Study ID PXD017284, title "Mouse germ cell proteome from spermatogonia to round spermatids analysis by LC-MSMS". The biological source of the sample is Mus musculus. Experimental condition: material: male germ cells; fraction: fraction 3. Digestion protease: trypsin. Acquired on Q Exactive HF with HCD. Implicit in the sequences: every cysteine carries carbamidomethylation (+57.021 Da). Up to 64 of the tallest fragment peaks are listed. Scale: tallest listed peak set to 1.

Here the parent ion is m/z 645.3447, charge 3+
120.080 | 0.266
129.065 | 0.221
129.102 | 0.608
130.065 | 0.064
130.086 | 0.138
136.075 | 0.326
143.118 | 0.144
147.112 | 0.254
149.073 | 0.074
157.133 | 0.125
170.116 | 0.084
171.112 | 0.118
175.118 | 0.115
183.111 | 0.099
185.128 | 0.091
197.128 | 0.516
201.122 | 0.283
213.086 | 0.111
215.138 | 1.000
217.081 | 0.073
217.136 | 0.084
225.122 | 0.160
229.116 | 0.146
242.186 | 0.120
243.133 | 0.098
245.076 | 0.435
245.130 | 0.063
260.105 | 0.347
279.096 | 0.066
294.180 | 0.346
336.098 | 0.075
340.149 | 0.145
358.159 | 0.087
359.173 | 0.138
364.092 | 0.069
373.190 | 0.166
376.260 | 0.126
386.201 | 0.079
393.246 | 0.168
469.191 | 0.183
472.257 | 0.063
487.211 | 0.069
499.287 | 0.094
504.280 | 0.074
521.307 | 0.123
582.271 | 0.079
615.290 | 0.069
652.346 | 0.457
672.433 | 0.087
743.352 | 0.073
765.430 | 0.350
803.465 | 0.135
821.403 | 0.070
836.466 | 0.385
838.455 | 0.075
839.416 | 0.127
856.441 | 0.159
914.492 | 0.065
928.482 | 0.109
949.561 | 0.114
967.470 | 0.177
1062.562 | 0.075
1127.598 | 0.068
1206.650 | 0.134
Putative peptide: EIDELKEQLAIMQVFK
Posterior probability: 99%
Next best: none close
Calculated monoisotopic mass: 1933.0231 Da; Error: -5.6 ppm; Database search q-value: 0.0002; Taxon: Mus musculus
Fragment assignments: 215.138 is a2, 129.102 is y1-H2O, 197.128 is y3++, 652.346 is y5, 245.076 is int DE, 836.466 is y7, 765.430 is y6, 260.105 is int MQ, 294.180 is y2, 201.122 is int ID-CO, 120.080 is F immonium, 147.112 is y1, 469.191 is b4-H2O, 967.470 is b8-H2O, 393.246 is y3, 373.190 is int IMQ, 225.122 is b2-H2O, 229.116 is int ID, 340.149 is b3-H2O, 359.173 is int MQV, 130.086 is y1-NH3, 1206.650 is y10, 839.416 is b7-H2O, 157.133 is int LA-CO, 521.307 is y4, 242.186 is int LK, 243.133 is b2, 499.287 is int LKEQ, 185.128 is int LA, 358.159 is b3, 217.136 is int IM-CO, 386.201 is int KEQ, 582.271 is b5-H2O, 504.280 is y4-NH3, 217.081 is int DE-CO, 472.257 is int IMQV, 245.130 is int IM